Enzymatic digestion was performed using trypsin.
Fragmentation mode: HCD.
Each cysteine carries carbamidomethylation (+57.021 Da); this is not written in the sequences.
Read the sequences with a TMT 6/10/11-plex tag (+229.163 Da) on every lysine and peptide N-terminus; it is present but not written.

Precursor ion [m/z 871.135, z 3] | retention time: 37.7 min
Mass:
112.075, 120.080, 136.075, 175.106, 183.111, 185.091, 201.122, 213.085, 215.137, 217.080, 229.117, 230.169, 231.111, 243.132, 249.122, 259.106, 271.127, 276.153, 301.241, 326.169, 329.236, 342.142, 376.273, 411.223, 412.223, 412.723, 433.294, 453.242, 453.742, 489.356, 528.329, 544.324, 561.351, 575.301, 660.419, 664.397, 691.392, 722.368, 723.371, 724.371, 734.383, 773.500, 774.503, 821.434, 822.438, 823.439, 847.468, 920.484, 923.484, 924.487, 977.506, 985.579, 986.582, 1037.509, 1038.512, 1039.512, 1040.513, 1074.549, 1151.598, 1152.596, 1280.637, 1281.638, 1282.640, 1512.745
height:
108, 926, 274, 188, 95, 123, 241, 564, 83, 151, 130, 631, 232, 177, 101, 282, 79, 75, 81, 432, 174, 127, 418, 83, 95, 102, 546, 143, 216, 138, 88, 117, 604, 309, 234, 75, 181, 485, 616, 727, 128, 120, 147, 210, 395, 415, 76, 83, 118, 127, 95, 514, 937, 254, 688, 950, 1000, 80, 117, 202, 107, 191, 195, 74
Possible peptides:
- VMDFVTDLEFTVPDLVQGK - 0.99
Modifications: only the fixed ones
Formula: C114[13C]8H193N23[15N]2O35S
Share of listed intensity explained: 34%
Bond coverage: 11 of 18
Precursor neutral mass: 2610.383 Da
Fragment assignments:
120.080 Imm-F
230.169 whole tag
301.241 a(1)
326.169 internal-PDL
329.236 b(1)
376.273 y(1)
433.294 y(2)
544.324 y(3)-NH3
561.351 y(3)
575.301 b(3)
660.419 y(4)
722.368 b(4)
773.500 y(5)
821.434 b(5)
985.579 y(7)
1037.509 b(7)